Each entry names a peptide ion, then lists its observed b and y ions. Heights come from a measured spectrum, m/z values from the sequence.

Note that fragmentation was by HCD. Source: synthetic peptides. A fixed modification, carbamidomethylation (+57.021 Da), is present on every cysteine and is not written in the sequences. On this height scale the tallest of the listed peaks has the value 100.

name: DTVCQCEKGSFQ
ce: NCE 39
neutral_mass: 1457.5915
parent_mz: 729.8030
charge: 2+
ions:
  147.076: 100  # y1
  217.082: 60  # b2
  294.145: 28  # y2
  316.150: 12  # b3
  438.198: 3  # y4
  476.181: 8  # b4
  566.293: 35  # y5
  604.240: 3  # b5
  695.336: 10  # y6
  855.367: 17  # y7
  983.425: 5  # y8
  1078.429: 2  # b9
  1143.456: 4  # y9
  1165.461: 2  # b10

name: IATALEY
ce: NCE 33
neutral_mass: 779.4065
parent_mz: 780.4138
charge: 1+
ions:
  182.081: 7  # y1
  185.128: 63  # b2
  286.176: 86  # b3
  311.124: 11  # y2
  357.213: 100  # b4
  424.208: 8  # y3
  470.297: 21  # b5
  599.340: 7  # b6

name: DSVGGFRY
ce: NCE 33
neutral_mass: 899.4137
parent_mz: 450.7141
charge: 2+
ions:
  182.081: 3  # y1
  203.066: 13  # b2
  338.182: 2  # y2
  485.251: 2  # y3
  542.272: 14  # y4
  599.294: 100  # y5
  698.362: 20  # y6

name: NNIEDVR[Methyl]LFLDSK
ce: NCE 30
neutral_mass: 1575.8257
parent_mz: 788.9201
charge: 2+
ions:
  147.113: 24  # y1
  229.093: 70  # b2
  234.145: 100  # y2
  342.177: 28  # b3
  349.172: 22  # y3
  462.256: 11  # y4
  496.300: 5  # y8^2
  586.247: 4  # b5
  609.324: 11  # y5
  618.335: 5  # y10^2
  674.877: 18  # y11^2
  722.408: 4  # y6
  731.899: 16  # y12^2
  855.432: 5  # b7
  892.525: 9  # y7
  968.516: 4  # b8
  991.594: 33  # y8
  1106.620: 25  # y9
  1115.584: 22  # b9
  1228.668: 19  # b10
  1235.663: 52  # y10
  1343.695: 86  # b11
  1348.747: 18  # y11
  1430.727: 10  # b12

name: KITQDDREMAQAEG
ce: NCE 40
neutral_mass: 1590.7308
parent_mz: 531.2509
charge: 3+
ions:
  205.082: 13  # y2
  242.186: 22  # b2
  276.119: 6  # y3
  343.234: 6  # b3
  429.227: 4  # b7^2
  493.749: 56  # b8^2
  559.269: 69  # b9^2
  594.788: 100  # b10^2
  658.817: 70  # b11^2
  694.335: 13  # b12^2
  701.346: 4  # b6
  732.325: 2  # y13^2
  857.448: 2  # b7
  986.490: 6  # b8
  1117.531: 4  # b9
  1188.568: 24  # b10